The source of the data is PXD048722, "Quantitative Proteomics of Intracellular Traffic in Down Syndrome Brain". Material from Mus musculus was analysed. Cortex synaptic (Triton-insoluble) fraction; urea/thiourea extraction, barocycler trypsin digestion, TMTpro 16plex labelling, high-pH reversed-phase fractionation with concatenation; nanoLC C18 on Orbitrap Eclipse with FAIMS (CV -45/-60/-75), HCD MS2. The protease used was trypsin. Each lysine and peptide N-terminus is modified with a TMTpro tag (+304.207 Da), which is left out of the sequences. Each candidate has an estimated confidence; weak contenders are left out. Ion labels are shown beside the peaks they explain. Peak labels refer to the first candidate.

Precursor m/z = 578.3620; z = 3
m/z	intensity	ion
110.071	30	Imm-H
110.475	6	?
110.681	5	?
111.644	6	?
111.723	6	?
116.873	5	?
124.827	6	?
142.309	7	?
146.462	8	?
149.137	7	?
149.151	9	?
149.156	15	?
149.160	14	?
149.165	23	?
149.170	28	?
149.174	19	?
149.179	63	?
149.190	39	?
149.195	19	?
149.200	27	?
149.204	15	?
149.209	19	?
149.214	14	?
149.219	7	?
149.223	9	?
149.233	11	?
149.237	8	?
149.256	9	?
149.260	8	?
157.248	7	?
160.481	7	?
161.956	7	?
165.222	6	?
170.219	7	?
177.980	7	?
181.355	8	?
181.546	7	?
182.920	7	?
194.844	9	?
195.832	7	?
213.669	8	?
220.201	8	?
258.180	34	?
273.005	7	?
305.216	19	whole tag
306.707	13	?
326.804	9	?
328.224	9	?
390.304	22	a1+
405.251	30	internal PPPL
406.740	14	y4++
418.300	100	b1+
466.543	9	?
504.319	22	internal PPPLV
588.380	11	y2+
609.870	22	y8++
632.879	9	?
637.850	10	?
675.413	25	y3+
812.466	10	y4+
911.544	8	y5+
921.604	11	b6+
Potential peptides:
* IPPPLVHSKH, probability 0.99
PTMs: only the fixed ones
Molecular formula: C69[13C]14H135N17[15N]4O18
Mass error: -0.2 ppm
Bonds covered: 6 of 9
From protein: Creatine kinase U-type, mitochondrial (Ckmt1, P30275)
Location: 409-418
Precursor neutral mass: 1732.064 Da